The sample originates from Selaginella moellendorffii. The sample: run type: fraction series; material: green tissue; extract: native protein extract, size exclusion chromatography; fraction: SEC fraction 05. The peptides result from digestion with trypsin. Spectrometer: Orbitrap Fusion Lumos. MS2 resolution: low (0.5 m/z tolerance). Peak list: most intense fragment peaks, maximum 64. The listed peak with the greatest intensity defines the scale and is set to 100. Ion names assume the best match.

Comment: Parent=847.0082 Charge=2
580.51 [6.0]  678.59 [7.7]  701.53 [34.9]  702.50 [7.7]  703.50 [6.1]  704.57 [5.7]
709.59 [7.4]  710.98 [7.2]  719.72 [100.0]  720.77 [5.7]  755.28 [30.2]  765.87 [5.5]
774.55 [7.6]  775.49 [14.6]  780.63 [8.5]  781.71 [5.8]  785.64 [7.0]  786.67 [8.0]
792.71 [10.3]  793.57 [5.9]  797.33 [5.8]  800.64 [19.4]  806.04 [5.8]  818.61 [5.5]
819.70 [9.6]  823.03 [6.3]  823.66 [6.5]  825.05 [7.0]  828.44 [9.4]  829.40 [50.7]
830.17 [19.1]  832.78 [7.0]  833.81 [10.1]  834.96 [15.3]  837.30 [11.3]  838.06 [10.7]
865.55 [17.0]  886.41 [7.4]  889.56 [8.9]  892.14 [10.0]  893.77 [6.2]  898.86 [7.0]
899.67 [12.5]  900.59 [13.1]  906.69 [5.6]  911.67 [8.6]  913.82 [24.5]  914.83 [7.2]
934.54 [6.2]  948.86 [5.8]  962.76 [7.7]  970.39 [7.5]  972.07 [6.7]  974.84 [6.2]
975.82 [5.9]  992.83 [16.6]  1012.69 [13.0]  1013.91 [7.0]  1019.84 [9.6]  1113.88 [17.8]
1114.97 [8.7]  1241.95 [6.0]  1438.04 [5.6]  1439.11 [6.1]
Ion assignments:
m/z 701.53: y7
m/z 800.64: y8
m/z 913.82: y9
m/z 1012.69: y10
m/z 1113.88: y11
m/z 1438.04: y14
m/z 719.72: y14++
m/z 755.28: y15++
m/z 580.51: b6
m/z 780.63: b8
m/z 893.77: b9
m/z 992.83: b10
m/z 974.84: b10-H2O
m/z 702.50: y7 isotope
m/z 914.83: y9 isotope
m/z 1114.97: y11 isotope
m/z 1439.11: y14 isotope
Top candidate: AIAPNLTVLVGELVGAR
P(correct): 90%
Other candidates: none
Modified residues: none; Precursor mass error: +5.0 ppm; Matched intensity: 42%; Cleavages seen: 7 of 16; Measured neutral mass: 1692.002 Da